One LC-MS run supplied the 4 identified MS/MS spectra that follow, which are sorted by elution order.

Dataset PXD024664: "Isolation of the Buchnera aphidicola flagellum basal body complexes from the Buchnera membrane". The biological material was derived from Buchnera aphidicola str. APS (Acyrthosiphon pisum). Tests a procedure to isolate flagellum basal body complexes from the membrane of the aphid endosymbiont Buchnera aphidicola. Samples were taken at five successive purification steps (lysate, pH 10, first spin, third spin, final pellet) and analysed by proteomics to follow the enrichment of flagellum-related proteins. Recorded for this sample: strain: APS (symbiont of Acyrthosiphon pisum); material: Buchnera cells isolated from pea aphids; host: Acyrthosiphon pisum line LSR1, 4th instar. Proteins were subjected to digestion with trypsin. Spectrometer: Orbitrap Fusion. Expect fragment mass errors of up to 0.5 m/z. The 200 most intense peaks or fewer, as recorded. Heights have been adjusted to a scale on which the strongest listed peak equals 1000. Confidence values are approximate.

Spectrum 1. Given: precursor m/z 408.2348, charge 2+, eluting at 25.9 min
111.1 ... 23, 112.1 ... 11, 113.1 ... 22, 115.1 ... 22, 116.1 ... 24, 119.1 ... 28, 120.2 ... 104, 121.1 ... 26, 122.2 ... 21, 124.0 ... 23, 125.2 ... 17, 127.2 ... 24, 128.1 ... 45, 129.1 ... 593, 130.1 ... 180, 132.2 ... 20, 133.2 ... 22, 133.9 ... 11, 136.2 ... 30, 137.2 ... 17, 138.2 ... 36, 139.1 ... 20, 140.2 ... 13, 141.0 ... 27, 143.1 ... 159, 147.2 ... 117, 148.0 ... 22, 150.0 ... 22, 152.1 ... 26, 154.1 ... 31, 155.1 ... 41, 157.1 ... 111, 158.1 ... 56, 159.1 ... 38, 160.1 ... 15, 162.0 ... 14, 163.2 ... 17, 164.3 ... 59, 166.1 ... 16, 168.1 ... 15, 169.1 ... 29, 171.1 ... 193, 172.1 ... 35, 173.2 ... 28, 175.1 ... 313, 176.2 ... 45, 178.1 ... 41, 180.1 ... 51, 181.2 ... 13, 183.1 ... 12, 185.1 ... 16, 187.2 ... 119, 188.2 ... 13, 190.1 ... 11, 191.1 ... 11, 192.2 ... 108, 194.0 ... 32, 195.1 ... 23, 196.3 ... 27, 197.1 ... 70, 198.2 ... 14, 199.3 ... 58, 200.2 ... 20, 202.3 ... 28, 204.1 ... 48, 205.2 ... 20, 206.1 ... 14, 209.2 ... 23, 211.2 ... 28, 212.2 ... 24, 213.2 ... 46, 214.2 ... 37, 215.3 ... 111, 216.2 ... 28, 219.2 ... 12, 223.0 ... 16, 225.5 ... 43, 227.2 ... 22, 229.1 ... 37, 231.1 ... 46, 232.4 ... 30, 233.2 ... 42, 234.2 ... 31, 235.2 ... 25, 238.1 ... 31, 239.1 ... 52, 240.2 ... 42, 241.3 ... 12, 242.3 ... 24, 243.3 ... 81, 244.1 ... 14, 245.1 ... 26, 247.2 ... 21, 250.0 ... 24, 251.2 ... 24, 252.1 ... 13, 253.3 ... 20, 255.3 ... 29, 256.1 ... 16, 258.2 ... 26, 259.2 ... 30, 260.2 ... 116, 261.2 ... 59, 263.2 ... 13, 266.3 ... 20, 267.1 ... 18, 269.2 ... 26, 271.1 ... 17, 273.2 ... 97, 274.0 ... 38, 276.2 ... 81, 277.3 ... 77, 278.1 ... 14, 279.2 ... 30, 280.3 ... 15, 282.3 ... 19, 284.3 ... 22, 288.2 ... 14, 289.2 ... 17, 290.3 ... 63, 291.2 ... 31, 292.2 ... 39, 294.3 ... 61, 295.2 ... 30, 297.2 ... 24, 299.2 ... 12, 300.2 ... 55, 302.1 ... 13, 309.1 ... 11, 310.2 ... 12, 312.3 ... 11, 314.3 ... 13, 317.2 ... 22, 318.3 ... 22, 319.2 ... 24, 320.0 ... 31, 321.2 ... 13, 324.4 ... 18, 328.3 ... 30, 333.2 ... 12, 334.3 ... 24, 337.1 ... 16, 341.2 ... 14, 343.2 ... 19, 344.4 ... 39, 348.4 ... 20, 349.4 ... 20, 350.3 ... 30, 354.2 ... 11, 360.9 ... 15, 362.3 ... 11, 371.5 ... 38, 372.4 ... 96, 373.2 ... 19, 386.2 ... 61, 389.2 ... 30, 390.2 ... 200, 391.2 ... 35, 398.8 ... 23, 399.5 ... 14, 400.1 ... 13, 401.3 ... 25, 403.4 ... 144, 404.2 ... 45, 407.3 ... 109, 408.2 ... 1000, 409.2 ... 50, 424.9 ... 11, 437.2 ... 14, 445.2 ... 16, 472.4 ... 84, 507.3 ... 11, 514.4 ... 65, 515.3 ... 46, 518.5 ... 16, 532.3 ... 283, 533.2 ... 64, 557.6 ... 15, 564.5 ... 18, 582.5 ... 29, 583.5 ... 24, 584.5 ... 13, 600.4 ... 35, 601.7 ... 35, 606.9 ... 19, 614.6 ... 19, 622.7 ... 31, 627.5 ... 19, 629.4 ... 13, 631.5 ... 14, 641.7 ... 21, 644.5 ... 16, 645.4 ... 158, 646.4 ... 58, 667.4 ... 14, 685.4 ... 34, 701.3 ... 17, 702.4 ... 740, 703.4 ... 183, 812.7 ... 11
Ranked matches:
#1 IGIELDR (0.99)
Elemental formula: C35H62N10O12
Error: +0.2 ppm
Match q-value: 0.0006
Matched peaks:
m/z 702.4: y6
m/z 175.1: y1
m/z 532.3: y4
m/z 171.1: b2
m/z 703.4: y6 isotope
m/z 143.1: a2
m/z 645.4: y5
m/z 403.4: y3
m/z 157.1: y1-H2O
m/z 273.2: y2-NH3
m/z 533.2: y4 isotope
m/z 290.3: y2
m/z 386.2: y3-NH3
m/z 646.4: y5 isotope
m/z 404.2: y3 isotope
m/z 284.3: b3

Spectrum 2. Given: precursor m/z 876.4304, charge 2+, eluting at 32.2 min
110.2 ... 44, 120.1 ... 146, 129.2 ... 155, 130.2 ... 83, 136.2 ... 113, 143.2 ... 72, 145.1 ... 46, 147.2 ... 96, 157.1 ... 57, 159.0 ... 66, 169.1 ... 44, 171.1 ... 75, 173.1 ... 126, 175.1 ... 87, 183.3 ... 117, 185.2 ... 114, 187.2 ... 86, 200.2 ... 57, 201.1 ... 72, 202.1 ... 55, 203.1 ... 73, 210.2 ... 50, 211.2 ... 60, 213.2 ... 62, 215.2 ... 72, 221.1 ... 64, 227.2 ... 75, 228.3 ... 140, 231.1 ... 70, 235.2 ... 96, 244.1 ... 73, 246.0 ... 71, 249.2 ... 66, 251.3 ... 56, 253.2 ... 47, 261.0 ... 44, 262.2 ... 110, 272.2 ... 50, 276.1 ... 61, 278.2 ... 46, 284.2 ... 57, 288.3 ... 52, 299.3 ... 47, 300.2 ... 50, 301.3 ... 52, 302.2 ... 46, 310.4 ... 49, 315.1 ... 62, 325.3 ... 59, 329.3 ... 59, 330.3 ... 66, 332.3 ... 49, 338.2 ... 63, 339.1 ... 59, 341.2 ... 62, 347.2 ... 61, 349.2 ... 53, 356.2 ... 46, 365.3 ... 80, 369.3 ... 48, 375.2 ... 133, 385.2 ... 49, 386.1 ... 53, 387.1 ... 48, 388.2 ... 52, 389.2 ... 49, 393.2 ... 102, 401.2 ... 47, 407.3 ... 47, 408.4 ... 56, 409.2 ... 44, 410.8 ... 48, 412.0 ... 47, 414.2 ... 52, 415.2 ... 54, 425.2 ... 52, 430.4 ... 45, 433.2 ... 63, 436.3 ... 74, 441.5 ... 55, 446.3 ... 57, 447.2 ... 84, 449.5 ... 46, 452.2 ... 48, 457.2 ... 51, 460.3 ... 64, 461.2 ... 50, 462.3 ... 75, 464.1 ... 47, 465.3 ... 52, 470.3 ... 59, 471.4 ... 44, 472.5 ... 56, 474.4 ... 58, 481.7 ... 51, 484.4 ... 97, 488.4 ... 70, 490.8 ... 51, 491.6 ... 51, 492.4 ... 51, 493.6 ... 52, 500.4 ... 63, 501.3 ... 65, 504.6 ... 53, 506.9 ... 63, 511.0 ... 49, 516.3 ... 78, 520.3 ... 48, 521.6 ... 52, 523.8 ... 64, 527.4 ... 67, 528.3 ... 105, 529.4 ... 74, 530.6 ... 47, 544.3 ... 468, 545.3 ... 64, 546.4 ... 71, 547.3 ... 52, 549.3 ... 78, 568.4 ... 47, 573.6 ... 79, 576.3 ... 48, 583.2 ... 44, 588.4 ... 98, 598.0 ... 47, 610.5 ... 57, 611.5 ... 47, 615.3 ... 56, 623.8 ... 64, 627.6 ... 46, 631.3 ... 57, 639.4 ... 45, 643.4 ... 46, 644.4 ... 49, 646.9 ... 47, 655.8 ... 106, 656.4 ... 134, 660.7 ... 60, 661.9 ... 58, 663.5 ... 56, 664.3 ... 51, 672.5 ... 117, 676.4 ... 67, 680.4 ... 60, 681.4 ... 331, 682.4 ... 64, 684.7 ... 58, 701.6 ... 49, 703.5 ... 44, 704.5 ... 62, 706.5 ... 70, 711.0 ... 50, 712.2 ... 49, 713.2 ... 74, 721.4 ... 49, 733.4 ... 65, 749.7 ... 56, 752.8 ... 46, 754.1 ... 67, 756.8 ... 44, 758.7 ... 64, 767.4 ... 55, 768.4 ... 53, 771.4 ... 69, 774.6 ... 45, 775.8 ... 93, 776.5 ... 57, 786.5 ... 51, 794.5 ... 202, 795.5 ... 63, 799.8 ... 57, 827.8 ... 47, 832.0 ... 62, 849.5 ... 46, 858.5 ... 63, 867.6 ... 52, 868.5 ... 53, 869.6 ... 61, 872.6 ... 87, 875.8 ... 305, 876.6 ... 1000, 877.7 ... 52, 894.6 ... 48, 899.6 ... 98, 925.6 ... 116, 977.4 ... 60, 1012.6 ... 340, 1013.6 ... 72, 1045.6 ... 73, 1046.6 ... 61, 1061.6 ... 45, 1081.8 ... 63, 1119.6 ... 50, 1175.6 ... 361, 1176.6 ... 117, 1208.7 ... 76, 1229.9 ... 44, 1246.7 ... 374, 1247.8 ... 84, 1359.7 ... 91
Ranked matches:
#1 GSTFIAYSMIHPGSGAR (0.99)
Elemental formula: C77H118N22O23S
Error: +0.1 ppm
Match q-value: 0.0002
Matched peaks:
m/z 544.3: y6
m/z 1246.7: y12
m/z 1175.6: y11
m/z 1012.6: y10
m/z 681.4: y7
m/z 794.5: y8
m/z 120.1: imm. F
m/z 228.3: b3-H2O or y2-H2O
m/z 375.2: b4-H2O
m/z 1176.6: y11 isotope
m/z 925.6: y9
m/z 136.2: imm. Y
m/z 393.2: b4
m/z 1359.7: y13
m/z 175.1: y1
m/z 447.2: y5
m/z 1247.8: y12 isotope
m/z 365.3: a4
m/z 1208.7: b11
m/z 1013.6: y10 isotope
m/z 488.4: b5-H2O
m/z 682.4: y7 isotope
m/z 545.3: y6 isotope
m/z 795.5: y8 isotope
m/z 867.6: prec-H2O 2+
m/z 145.1: b2
m/z 110.2: imm. H

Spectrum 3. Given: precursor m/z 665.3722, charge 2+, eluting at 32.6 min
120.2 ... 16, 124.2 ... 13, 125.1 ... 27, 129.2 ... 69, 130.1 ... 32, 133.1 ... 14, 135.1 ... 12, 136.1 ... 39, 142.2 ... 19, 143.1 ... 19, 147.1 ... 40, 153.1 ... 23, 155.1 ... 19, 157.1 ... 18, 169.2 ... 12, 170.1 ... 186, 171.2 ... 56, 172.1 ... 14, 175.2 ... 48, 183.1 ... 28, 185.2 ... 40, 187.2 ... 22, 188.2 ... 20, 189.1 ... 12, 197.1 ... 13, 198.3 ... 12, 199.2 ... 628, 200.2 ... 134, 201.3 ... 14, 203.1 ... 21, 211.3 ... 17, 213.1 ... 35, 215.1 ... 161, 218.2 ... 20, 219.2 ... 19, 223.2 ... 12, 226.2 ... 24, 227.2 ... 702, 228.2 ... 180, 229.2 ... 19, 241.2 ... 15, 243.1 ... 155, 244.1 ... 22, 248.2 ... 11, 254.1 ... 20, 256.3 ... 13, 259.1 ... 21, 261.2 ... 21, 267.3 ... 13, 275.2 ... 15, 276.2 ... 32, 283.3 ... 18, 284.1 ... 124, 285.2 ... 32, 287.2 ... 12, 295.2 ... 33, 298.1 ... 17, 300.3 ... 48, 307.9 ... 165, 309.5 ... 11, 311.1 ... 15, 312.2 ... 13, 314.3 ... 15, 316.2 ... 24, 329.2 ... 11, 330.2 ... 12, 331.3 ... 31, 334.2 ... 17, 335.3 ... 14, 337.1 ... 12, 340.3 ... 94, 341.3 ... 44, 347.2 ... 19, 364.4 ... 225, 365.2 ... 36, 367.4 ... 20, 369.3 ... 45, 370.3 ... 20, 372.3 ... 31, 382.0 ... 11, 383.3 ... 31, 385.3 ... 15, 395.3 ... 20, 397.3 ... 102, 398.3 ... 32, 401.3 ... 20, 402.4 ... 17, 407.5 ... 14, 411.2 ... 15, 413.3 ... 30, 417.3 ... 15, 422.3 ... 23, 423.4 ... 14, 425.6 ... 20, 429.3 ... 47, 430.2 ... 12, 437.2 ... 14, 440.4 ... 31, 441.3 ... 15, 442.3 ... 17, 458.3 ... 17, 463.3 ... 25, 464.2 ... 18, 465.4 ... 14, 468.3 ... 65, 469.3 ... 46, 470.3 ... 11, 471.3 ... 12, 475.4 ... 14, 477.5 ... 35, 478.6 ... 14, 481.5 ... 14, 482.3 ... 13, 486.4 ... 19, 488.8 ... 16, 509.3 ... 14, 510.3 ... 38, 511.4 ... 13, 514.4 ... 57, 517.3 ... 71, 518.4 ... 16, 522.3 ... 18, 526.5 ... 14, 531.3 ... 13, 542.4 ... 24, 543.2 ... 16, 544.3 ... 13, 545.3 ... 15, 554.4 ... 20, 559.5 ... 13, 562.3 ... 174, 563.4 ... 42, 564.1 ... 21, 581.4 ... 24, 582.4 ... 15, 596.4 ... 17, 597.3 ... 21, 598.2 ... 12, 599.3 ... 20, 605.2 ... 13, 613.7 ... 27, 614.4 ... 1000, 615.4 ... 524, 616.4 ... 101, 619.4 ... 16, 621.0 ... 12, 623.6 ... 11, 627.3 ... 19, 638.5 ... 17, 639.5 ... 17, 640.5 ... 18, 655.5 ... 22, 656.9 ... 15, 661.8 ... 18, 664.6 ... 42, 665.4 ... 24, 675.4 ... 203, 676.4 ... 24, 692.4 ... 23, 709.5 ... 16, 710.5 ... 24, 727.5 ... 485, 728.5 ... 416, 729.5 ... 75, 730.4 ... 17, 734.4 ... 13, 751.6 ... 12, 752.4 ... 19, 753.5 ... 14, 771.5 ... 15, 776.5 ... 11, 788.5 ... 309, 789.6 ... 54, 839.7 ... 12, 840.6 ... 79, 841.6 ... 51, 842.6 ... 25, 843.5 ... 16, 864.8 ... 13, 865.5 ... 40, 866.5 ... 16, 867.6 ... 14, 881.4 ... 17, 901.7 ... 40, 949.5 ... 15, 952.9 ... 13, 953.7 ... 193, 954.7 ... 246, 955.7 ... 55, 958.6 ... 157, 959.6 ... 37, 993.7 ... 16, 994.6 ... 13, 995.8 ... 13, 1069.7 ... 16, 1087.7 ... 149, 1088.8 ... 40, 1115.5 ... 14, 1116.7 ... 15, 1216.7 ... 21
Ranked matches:
#1 LEEGILLSQATR (0.90)
Elemental formula: C57H100N16O20
Error: -0.1 ppm
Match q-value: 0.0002
Matched peaks:
m/z 788.5: y7
m/z 675.4: y6
m/z 562.3: y5
m/z 215.1: a2
m/z 958.6: y9
m/z 243.1: b2
m/z 1087.7: y10
m/z 514.4: a5
m/z 789.6: y7 isotope
m/z 175.2: y1
m/z 429.3: b4
m/z 563.4: y5 isotope
m/z 1088.8: y10 isotope
m/z 901.7: y8
m/z 959.6: y9 isotope
m/z 276.2: y2
m/z 372.3: b3
m/z 676.4: y6 isotope
m/z 542.4: b5
m/z 655.5: b6
m/z 1216.7: y11
m/z 401.3: a4
m/z 430.2: b4 isotope

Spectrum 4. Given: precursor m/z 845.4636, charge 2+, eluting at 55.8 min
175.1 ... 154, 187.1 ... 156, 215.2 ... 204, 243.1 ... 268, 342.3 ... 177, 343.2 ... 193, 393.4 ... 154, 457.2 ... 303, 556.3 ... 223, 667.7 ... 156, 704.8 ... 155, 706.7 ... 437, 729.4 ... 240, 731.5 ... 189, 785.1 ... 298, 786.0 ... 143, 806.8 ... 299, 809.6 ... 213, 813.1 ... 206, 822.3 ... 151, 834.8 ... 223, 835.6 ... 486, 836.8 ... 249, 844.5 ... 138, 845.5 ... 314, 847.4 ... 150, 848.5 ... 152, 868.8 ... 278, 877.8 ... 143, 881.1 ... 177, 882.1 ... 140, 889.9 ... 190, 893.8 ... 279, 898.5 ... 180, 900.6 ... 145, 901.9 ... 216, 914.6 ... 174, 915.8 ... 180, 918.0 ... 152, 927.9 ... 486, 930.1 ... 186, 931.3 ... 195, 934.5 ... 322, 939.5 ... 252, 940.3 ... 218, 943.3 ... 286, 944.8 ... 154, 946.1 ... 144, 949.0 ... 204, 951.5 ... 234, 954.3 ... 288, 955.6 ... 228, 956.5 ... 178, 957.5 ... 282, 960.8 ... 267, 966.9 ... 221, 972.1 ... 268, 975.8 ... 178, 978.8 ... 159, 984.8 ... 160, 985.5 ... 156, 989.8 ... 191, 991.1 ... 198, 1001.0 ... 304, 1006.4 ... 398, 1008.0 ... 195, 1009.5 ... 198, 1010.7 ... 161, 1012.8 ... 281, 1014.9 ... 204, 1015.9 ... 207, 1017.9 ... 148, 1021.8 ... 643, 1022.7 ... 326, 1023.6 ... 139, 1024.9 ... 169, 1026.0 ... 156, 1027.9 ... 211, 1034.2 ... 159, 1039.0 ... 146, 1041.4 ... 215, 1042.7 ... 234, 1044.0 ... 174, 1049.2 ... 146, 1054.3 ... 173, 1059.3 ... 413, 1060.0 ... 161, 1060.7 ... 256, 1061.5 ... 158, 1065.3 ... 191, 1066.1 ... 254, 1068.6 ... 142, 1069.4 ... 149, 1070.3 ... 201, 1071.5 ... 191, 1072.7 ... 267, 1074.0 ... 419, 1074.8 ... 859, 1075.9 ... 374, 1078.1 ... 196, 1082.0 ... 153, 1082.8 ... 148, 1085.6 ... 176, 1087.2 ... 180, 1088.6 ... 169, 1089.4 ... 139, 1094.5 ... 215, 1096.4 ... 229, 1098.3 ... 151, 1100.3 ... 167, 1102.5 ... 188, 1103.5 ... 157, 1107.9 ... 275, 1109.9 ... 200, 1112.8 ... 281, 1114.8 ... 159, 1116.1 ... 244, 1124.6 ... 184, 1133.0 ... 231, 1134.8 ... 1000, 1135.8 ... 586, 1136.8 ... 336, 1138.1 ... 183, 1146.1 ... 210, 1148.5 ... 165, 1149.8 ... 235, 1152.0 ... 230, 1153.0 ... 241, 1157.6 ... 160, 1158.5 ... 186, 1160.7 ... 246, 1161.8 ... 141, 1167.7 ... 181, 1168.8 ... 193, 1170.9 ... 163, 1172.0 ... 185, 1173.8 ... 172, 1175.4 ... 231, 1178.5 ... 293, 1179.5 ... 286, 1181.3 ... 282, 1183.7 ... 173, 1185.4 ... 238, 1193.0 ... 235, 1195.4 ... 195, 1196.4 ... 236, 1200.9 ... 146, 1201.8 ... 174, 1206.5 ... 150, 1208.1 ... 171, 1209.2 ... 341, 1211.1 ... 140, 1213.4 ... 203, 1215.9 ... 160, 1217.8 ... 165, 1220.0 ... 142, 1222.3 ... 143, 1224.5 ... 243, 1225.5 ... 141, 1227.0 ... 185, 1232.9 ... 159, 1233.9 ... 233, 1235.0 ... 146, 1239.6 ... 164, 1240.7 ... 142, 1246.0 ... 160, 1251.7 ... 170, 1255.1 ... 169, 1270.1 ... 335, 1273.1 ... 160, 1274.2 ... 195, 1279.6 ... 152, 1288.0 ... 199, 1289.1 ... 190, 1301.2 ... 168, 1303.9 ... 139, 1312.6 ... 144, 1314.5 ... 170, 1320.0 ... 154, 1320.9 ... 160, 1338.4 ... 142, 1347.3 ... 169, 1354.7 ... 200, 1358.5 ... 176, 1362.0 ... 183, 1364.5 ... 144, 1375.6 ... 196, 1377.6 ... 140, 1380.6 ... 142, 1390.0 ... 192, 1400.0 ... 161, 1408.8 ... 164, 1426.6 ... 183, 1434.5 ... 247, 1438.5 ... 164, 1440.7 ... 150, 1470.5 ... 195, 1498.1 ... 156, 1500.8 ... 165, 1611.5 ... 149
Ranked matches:
#1 DVQNVLSVSEIIFAR (0.90)
Elemental formula: C75H124N20O24
Error: +1.7 ppm
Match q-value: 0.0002
Matched peaks:
m/z 1134.8: y10
m/z 1021.8: y9
m/z 1135.8: y10 isotope
m/z 835.6: y7
m/z 1022.7: y9 isotope
m/z 934.5: y8
m/z 457.2: b4
m/z 1233.9: y11
m/z 556.3: b5
m/z 215.2: b2
m/z 343.2: b3
m/z 1167.7: b11-NH3
m/z 393.4: y3
m/z 175.1: y1
m/z 1235.0: y11 isotope